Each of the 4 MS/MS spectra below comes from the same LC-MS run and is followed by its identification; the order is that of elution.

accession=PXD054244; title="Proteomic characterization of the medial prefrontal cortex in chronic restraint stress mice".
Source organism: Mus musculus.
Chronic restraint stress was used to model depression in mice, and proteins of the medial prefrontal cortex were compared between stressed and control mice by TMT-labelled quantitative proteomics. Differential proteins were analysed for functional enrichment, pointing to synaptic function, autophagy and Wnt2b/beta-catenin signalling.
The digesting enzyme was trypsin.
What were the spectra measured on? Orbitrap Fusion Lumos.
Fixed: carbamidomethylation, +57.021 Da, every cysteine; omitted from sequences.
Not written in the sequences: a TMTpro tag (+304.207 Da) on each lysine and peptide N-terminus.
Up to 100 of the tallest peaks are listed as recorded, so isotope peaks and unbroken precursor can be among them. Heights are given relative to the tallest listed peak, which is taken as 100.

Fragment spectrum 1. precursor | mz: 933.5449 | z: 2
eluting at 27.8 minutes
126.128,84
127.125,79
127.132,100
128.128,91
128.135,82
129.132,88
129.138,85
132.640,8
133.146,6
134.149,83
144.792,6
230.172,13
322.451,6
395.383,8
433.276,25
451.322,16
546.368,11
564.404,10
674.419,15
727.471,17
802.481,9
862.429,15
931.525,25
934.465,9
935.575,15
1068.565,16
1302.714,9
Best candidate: QLQQEHAYLK, very strong
Modified residues: only the fixed ones
Formula: C72[13C]14H138N18[15N]4O23
Monoisotopic mass: 1865.0656 Da
Share of listed intensity explained: 93%
Marked peaks:
126.128,reporter ion
127.125,reporter ion
127.132,reporter ion
128.128,reporter ion
128.135,reporter ion
129.132,reporter ion
129.138,reporter ion
133.146,reporter ion
134.149,reporter ion
433.276,b1
451.322,y1
546.368,b2
564.404,y2
674.419,b3
727.471,y3
802.481,b4
931.525,b5
935.575,y5
1068.565,b6
1302.714,y8-18

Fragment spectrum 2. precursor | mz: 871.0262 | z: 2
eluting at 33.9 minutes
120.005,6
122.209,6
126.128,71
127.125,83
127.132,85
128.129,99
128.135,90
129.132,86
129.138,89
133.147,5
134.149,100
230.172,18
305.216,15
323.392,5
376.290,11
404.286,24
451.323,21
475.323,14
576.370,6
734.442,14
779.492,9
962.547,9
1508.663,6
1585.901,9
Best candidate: VATASLDQTVK, very strong
Modified residues: only the fixed ones
Formula: C64[13C]14H135N15[15N]4O24
Monoisotopic mass: 1740.0278 Da
Share of listed intensity explained: 94%
Marked peaks:
126.128,reporter ion
127.125,reporter ion
127.132,reporter ion
128.129,reporter ion
128.135,reporter ion
129.132,reporter ion
129.138,reporter ion
133.147,reporter ion
134.149,reporter ion
305.216,tag ion
376.290,a1
404.286,b1
451.323,y1
475.323,b2
576.370,b3
734.442,b5
779.492,y4
962.547,b7

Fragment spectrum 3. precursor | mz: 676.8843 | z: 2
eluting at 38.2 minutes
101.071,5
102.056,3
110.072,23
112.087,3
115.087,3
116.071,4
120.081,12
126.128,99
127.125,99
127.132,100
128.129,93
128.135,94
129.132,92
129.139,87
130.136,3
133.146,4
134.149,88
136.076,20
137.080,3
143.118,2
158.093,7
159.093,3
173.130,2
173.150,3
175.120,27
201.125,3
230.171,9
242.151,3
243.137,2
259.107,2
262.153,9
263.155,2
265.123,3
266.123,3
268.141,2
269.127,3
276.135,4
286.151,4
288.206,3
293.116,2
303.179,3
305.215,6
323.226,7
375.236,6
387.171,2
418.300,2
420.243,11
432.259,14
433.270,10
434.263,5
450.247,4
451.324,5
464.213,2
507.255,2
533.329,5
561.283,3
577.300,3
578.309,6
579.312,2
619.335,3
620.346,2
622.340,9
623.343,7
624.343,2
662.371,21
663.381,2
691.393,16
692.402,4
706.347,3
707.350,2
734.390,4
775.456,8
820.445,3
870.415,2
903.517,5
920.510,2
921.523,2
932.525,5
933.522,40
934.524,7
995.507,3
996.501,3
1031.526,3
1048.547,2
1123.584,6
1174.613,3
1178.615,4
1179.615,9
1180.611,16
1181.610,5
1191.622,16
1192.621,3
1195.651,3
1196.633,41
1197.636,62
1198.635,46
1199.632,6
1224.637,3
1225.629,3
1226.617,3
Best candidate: DIEIQFQR, very strong
Modified residues: only the fixed ones
Formula: C54[13C]7H98N14[15N]2O18
Monoisotopic mass: 1351.7421 Da
Share of listed intensity explained: 68%
Marked peaks:
101.071,imm(Q)
102.056,imm(E)
112.087,imm(R-17)
120.081,imm(F)
126.128,reporter ion
127.125,reporter ion
127.132,reporter ion
128.129,reporter ion
128.135,reporter ion
129.132,reporter ion
129.139,reporter ion
130.136,reporter ion
133.146,reporter ion
134.149,reporter ion
158.093,y1-17
175.120,y1
286.151,y2-17
303.179,y2
305.215,tag ion
420.243,b1
450.247,y3
533.329,b2
561.283,y4-17
578.309,y4
579.312,y4 isotope
662.371,b3
691.393,y5
692.402,y5 isotope
775.456,b4
820.445,y6
903.517,b5
933.522,y7
934.524,y7 isotope

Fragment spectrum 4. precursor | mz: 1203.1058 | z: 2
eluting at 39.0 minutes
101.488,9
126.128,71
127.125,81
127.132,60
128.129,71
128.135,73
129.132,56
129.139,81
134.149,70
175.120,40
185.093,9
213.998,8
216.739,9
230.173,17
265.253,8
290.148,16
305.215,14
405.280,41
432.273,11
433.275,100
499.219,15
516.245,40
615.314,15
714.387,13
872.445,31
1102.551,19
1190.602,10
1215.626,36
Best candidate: QPSGAGLCDITEGTVVPEDR, strong
Modified residues: only the fixed ones
Formula: C94[13C]7H166N26[15N]2O37S
Monoisotopic mass: 2404.1865 Da
Share of listed intensity explained: 94%
Marked peaks:
126.128,reporter ion
127.125,reporter ion
127.132,reporter ion
128.129,reporter ion
128.135,reporter ion
129.132,reporter ion
129.139,reporter ion
134.149,reporter ion
175.120,y1
185.093,internal-PS
290.148,y2
305.215,tag ion
405.280,a1
433.275,b1
499.219,y4-17
516.245,y4
615.314,y5
714.387,y6
872.445,y8
1102.551,y10
1190.602,b9
1215.626,y11